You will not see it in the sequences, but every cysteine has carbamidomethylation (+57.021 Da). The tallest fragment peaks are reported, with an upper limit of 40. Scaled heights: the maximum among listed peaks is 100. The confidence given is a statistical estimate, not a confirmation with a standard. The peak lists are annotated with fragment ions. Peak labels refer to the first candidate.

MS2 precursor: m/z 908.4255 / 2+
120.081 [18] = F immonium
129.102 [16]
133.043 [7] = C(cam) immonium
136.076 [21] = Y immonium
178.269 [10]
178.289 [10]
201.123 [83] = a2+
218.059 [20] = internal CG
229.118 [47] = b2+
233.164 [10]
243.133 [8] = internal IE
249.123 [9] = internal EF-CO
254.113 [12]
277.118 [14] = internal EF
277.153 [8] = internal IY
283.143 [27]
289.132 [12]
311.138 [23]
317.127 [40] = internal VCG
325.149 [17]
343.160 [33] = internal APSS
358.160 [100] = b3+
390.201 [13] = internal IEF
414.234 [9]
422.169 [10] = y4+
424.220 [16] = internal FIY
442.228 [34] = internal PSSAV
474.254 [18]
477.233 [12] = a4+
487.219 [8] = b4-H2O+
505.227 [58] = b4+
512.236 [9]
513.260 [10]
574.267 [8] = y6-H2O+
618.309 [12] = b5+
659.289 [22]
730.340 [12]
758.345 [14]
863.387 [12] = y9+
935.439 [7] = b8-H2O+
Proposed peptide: DIEFIYTAPSSAVCGVS
Match probability: 0.90
Mods: only the fixed ones
Calculated monoisotopic mass: 1814.8397 Da
Intensity explained: 72%
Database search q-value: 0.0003
Termini: one end was not made by the enzyme

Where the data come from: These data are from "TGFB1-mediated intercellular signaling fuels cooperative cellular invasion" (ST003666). The sample derives from Homo sapiens. Conditions of this sample: material: conditioned medium; strain: follower subpopulation. Digestion of the proteins employed trypsin. Instrument and fragmentation method: Thermo Orbitrap Fusion Lumos Tribrid, HCD.